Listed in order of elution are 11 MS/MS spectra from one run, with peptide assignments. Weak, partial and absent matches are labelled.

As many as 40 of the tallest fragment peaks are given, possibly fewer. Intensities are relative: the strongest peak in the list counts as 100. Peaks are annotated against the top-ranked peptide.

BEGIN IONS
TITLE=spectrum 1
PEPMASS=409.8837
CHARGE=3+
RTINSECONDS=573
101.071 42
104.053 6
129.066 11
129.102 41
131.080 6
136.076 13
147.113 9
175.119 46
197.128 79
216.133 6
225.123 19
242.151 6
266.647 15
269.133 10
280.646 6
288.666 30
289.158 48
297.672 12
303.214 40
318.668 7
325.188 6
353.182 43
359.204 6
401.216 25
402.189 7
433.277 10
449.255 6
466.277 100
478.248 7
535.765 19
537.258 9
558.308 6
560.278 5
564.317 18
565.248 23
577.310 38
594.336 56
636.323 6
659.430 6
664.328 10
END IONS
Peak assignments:
104.053 imm. M
129.102 y1-H2O
136.076 imm. Y
147.113 y1
402.189 b3
433.277 y4
537.258 a4
564.317 y5
565.248 b4
664.328 b5
Proposed sequence: MRNYVMASKK
Probability: 90%
Precursor mass error: +2.3 ppm | Intensity explained: 17% | Protein match: Lipoprotein (Amuc_0700, B2UQ02) | Organism: Akkermansia muciniphila

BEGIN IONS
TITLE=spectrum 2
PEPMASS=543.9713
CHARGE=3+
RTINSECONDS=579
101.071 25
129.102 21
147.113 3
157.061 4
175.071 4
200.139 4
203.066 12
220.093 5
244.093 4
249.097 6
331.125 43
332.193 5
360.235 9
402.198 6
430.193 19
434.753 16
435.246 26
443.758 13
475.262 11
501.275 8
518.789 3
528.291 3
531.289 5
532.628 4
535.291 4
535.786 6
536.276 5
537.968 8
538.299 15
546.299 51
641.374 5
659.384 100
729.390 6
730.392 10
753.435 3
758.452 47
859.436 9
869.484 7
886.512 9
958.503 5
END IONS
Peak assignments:
101.071 a1
129.102 y1-H2O
147.113 y1
249.097 b2-NH3
332.193 y3
518.789 y9(2+)
536.276 b9(2+)
537.968 parent-H2O(3+)
538.299 parent-NH3(3+)
753.435 y7
Proposed sequence: QHLKSPWGHVKGQK
Probability: 90%
Precursor mass error: +1.3 ppm | Intensity explained: 17% | Protein match: Large ribosomal subunit protein uL2 (rplB, B2UMT7) | Organism: Akkermansia muciniphila

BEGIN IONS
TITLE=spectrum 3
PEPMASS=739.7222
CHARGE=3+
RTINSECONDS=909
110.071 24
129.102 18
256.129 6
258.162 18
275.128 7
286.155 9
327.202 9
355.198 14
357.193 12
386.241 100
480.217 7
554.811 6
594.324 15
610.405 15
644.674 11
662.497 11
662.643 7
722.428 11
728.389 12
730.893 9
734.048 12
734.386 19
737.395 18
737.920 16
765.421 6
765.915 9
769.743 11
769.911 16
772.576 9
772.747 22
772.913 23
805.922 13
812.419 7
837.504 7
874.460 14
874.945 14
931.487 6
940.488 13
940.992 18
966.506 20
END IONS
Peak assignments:
110.071 imm. H
129.102 y1-H2O
258.162 a2
286.155 b2
357.193 b3
644.674 y16(3+)
728.389 y12-H2O(2+)
734.048 parent-NH3(3+)
734.386 parent-NH3(3+) M+1
737.395 y12(2+)
805.922 y13(2+)
874.460 y14(2+)
966.506 y16(2+)
Proposed sequence: WVAIHHPFTRPVKEDEQK
Probability: 90%
Precursor mass error: -1.9 ppm | Intensity explained: 34% | Protein match: Aspartate--tRNA(Asp/Asn) ligase (aspS, B2UKU7) | Organism: Akkermansia muciniphila

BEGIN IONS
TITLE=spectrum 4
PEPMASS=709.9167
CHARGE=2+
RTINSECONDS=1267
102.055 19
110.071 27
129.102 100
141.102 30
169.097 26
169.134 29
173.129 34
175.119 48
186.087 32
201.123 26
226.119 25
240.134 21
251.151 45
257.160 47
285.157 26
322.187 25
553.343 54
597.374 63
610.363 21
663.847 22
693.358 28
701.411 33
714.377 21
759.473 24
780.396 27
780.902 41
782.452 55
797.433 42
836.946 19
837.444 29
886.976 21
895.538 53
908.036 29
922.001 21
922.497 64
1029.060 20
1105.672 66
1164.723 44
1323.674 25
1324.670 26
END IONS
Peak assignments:
110.071 imm. H
175.119 y1
251.151 b2
322.187 b3
701.411 parent-NH3(2+)
Proposed sequence: LHAIGDLSRIPAR
Probability: 75%
Lower-ranked matches: LHAIGDLSRLPAR [15%]
Looks chimeric with: SLNPLLANPPKGAK (2+), giving b2 201.123, y6 597.374, y8 782.452, y9 895.538, y11 1105.672

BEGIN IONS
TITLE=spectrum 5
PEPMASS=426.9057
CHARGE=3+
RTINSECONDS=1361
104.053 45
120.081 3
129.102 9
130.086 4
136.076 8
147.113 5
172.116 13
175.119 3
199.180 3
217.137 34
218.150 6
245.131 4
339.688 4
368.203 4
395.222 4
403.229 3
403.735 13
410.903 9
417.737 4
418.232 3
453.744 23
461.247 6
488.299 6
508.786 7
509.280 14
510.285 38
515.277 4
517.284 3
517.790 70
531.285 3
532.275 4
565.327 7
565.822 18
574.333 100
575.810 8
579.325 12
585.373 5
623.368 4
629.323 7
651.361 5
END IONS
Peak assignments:
104.053 imm. M
120.081 imm. F
129.102 y1-H2O
130.086 y1-NH3
147.113 y1
217.137 a2
218.150 y2
245.131 b2
395.222 y6-NH3(2+)
403.735 y6(2+)
461.247 y7(2+)
508.786 y8-H2O(2+)
509.280 y8-NH3(2+)
517.790 y8(2+)
531.285 b8(2+)
565.327 y9-H2O(2+)
565.822 y9-NH3(2+)
574.333 y9(2+)
Proposed sequence: MLLDRFREAK
Probability: 99%
Precursor mass error: +3.0 ppm | Intensity explained: 67% | Protein match: indole-3-glycerol-phosphate synthase (Amuc_1533, B2ULG7) | Organism: Akkermansia muciniphila

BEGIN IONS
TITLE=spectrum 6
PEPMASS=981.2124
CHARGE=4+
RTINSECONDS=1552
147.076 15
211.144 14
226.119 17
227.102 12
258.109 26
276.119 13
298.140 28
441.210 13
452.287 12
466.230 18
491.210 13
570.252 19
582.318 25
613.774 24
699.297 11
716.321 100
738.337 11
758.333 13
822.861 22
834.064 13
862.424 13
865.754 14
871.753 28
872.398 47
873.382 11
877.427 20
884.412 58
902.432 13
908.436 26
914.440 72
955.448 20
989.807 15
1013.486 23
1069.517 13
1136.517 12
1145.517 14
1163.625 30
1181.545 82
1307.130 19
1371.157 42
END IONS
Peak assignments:
147.076 y1
211.144 internal PL
226.119 internal QP
227.102 internal PE
258.109 y2-H2O
276.119 y2
298.140 internal PEA
441.210 internal PQSQ
452.287 internal PLLQ
466.230 internal PEAPA
491.210 y4
570.252 internal PQSQE
613.774 b10(2+)
699.297 y6-NH3
716.321 y6
758.333 b13(2+)
834.064 b22(3+)
871.753 b23(3+)
884.412 y8
914.440 b24(3+)
955.448 y9
989.807 b26(3+)
1013.486 b27(3+)
1069.517 b29(3+)
1136.517 b20-H2O(2+)
1145.517 b20(2+)
1181.545 y11
1307.130 b23(2+)
1371.157 b24(2+)
Proposed sequence: EDRAPREEQDSMAEVKETSTPLLQPEAPAPQSQEQ
Probability: 90%
Precursor mass error: -3.3 ppm | Intensity explained: 77% | Protein match: RNP-1 like RNA-binding protein (Amuc_0967, B2UQR4) | Organism: Akkermansia muciniphila

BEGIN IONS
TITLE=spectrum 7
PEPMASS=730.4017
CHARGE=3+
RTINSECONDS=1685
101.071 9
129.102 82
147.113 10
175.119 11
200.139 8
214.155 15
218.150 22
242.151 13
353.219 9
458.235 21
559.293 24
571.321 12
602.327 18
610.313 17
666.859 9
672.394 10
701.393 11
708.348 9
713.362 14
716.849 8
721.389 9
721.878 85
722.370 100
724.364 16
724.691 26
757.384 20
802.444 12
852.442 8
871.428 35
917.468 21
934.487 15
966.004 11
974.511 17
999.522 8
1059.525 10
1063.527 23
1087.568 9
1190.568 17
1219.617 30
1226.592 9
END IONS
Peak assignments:
101.071 imm. Q
175.119 y1
571.321 b10-H2O(2+)
602.327 y5
701.393 y6
802.444 y7
917.468 y8
966.004 y17-NH3(2+)
974.511 y17(2+)
999.522 b18-NH3(2+)
1087.568 y10
Proposed sequence: LKAYKLQEQGLDTVEANLR
Probability: 90%
Precursor mass error: -0.9 ppm | Intensity explained: 17% | Protein match: Riboflavin biosynthesis protein RibBA (ribBA, B2UNE8) | Organism: Akkermansia muciniphila

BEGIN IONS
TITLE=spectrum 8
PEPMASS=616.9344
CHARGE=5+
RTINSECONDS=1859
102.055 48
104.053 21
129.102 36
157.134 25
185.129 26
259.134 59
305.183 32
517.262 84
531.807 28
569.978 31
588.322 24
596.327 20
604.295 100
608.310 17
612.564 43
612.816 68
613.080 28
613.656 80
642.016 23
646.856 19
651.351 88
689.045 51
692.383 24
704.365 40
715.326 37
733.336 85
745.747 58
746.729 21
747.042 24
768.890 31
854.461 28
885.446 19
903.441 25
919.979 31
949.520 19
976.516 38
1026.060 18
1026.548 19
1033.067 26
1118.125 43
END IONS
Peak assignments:
102.055 imm. E
104.053 imm. M
129.102 y1-H2O
157.134 a2
185.129 b2
259.134 y5(2+)
305.183 y3
517.262 y5
569.978 b15(3+)
604.295 y6
613.656 b16(3+)
651.351 b17(3+)
689.045 b18(3+)
715.326 y7-H2O
733.336 y7
745.747 b20(3+)
854.461 b15(2+)
903.441 y9
919.979 b16(2+)
976.516 b17(2+)
1033.067 b18(2+)
1118.125 b20(2+)
Proposed sequence: IASAIARKNKWMAEHMLLLGIESPDGTK
Probability: 90%
Precursor mass error: +1.5 ppm | Intensity explained: 68% | Protein match: Phosphoenolpyruvate carboxykinase [GTP] (pckG, B2URF0) | Organism: Akkermansia muciniphila

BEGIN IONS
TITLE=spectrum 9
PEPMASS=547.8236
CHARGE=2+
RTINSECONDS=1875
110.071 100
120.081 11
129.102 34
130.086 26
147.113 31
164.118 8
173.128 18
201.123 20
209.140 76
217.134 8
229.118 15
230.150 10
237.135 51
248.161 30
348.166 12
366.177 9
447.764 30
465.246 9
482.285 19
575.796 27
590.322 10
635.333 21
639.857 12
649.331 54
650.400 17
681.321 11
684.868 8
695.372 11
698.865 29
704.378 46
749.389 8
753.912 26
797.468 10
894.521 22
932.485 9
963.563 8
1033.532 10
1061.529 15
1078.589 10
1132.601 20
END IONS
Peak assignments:
120.081 imm. F
173.128 a2
201.123 b2
447.764 y7(2+)
650.400 y5
797.468 y6
894.521 y7
Proposed sequence: SIPFFSKLR
Probability: 90%
Precursor mass error: +3.9 ppm | Intensity explained: 14% | Protein match: Polyprenyl synthetase (Amuc_1597, B2ULN0) | Organism: Akkermansia muciniphila
Looks chimeric with: HVEVTDAIREFVTK (3+), giving y1 147.113, b2 237.135, y2 248.161, b3 366.177, b4 465.246, b6 681.321, y8 963.563, y9 1078.589

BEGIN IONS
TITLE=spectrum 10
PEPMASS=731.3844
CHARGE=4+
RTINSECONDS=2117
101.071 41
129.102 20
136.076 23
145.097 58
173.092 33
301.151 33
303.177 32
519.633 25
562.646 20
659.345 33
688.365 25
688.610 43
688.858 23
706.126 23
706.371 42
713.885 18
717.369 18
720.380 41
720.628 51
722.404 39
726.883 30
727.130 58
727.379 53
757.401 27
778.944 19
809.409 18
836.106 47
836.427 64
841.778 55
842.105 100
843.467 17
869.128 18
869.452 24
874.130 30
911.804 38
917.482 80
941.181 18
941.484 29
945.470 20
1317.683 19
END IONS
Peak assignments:
101.071 imm. Q
136.076 imm. Y
145.097 a2
173.092 b2
301.151 b3
303.177 y2
519.633 y13(3+)
562.646 y14(3+)
688.365 y22(4+)
688.610 y22(4+) M+1
688.858 y22(4+) M+2
713.885 y12-NH3(2+)
722.404 y12(2+)
726.883 parent-H2O(4+)
727.130 parent-NH3(4+)
727.379 parent-NH3(4+) M+1
778.944 y13(2+)
809.409 y19(3+)
841.778 y20(3+)
842.105 y20(3+) M+1
843.467 y14(2+)
917.482 y22(3+)
945.470 b8
Proposed sequence: TAQVPREYYEELTETVRVGLREQR
Probability: 90%
Precursor mass error: +3.1 ppm | Intensity explained: 61% | Protein match: Uncharacterized protein (Amuc_1473, B2UL22) | Organism: Akkermansia muciniphila

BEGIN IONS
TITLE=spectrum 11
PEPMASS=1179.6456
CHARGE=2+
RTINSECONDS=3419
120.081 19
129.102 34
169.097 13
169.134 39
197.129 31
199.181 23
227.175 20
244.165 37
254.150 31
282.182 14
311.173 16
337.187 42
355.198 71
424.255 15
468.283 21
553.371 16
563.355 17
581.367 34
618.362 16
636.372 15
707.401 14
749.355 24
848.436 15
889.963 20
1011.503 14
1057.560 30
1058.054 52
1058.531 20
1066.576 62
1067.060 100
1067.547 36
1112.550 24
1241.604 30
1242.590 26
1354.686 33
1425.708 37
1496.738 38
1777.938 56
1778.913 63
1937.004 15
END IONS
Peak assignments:
129.102 y1-H2O
169.097 internal PA
169.134 internal PV-CO
197.129 internal PV
199.181 a2
227.175 b2
244.165 y2
254.150 internal PVG
282.182 internal PAL
355.198 internal PVGT
424.255 internal PALAA
553.371 a6
563.355 b6-H2O
581.367 b6
749.355 y7
848.436 y8
1011.503 y9
1057.560 y21-H2O(2+)
1058.054 y21-NH3(2+)
1066.576 y21(2+)
1112.550 y10
1241.604 y11
1354.686 y12
1425.708 y13
1496.738 y14
1777.938 y17
Proposed sequence: ILPVGTPALAALETYVSMACLPK
Probability: 99%
Precursor mass error: +1.2 ppm | Intensity explained: 66% | Protein match: Tyrosine recombinase XerC (xerC, B2UMQ9) | Organism: Akkermansia muciniphila

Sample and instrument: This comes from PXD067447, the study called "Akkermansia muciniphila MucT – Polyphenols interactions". Species of origin: Akkermansia muciniphila ATCC BAA-835. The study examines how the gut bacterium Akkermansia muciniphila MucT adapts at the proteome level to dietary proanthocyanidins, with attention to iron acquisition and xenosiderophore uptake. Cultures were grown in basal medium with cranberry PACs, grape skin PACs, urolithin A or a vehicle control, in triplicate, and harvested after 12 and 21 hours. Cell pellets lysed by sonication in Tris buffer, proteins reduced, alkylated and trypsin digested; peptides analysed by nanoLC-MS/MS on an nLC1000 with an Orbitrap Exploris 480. Digestion: trypsin. MS instrument: Orbitrap Exploris 480 | fragmentation: HCD.